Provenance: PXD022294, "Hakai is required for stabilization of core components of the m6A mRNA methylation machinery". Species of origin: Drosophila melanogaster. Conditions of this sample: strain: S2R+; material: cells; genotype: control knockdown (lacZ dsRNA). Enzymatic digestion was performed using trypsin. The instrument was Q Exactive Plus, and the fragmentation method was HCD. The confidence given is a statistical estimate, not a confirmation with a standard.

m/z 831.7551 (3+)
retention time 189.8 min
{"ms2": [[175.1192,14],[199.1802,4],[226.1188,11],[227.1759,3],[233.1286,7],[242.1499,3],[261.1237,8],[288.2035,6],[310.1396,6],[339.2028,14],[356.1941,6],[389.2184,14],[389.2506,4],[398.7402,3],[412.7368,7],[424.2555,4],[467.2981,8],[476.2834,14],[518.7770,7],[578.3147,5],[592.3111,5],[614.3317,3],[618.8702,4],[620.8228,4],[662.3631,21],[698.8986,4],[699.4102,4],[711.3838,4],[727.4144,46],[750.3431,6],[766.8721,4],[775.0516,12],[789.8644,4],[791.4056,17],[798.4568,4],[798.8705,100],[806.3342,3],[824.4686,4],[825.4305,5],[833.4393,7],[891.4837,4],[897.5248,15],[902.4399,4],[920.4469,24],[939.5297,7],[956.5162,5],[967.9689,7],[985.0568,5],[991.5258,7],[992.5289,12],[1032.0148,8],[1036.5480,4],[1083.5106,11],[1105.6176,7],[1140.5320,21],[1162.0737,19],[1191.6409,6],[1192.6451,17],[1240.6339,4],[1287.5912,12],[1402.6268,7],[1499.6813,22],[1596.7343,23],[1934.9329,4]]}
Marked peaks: y1 +R at 175.1192; y2 +L at 288.2035; y3 +T at 389.2506; y4 +S at 476.2834; y5 +W at 662.3631; y6 +E at 791.4056; y7 +E at 920.4469; y8 +Y at 1083.5106; y9 +G at 1140.5320; y10 +F at 1287.5912; y11 +D at 1402.6268; y12 +P at 1499.6813; y12(2+) at 750.3431; y13 +P at 1596.7343; y13(2+) at 798.8705; y16 +PQL at 1934.9329; y16(2+) at 967.9689; y17(2+) +K at 1032.0148; y19(2+) +PY at 1162.0737; y19(3+) at 775.0516; b8 at 897.5248; y7-H2O at 902.4399; y13-H2O(2+) at 789.8644; int PQ at 226.1188; int PY-CO at 233.1286; int QL at 242.1499; int PY at 261.1237; int PPD at 310.1396; int PQL at 339.2028; int PYK at 389.2184; int KPQL at 467.2981; int PYKPQ at 614.3317; int PYKPQL at 727.4144
Putative peptide: VAPYKPQLPPDFGYEEWSTLR (high, 99%)
Molecular formula: C118H169N27O33; Precursor error: +2.3 ppm; Matched intensity: 74%; Backbone bonds with an ion: 16 of 20; Measured neutral mass: 2492.243 Da